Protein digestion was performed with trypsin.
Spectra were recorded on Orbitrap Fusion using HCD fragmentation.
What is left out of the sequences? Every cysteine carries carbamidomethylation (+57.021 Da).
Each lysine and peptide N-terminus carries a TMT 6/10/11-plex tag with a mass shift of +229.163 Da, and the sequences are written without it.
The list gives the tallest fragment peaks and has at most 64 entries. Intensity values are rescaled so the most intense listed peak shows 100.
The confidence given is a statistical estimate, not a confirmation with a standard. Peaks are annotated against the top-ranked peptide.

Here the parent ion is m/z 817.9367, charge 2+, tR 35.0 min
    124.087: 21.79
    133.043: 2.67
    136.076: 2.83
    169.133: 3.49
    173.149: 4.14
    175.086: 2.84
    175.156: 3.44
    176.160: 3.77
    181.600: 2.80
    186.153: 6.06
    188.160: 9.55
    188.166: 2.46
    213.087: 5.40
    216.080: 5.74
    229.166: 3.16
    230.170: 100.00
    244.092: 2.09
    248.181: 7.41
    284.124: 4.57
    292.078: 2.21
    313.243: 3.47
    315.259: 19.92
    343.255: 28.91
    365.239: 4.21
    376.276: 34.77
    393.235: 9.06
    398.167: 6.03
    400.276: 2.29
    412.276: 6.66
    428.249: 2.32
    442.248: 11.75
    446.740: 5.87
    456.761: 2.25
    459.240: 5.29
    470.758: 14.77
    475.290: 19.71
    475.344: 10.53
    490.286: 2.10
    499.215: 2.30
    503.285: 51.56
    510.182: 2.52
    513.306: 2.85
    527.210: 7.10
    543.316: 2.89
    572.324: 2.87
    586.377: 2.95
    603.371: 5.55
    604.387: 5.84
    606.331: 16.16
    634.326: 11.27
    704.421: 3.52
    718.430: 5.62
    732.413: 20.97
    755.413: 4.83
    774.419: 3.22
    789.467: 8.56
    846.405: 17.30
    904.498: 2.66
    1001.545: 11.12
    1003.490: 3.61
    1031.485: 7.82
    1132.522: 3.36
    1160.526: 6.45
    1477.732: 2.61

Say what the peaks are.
[(376.28, "y1 +K"), (475.34, "y2 +V"), (604.39, "y3 +E"), (718.43, "y4 +N"), (789.47, "y5 +A"), (904.50, "y6 +D"), (1001.55, "y7 +P"), (343.26, "b1 +L"), (503.29, "b2 +C"), (634.33, "b3 +M"), (846.41, "b5 +PD"), (1031.49, "b7 +AN"), (1160.53, "b8 +E"), (586.38, "y3-H2O"), (315.26, "a1"), (475.29, "a2"), (606.33, "a3"), (1003.49, "a7"), (213.09, "int(PD)"), (244.09, "int(NE)"), (284.12, "int(PDA)"), (292.08, "int(CM)"), (398.17, "int(PDAN)"), (527.21, "int(PDANE)"), (133.04, "Imm-C(cam)"), (230.17, "tag ion")]

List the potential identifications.
LCMPDANEVK
Assignment confidence: near certain, 99%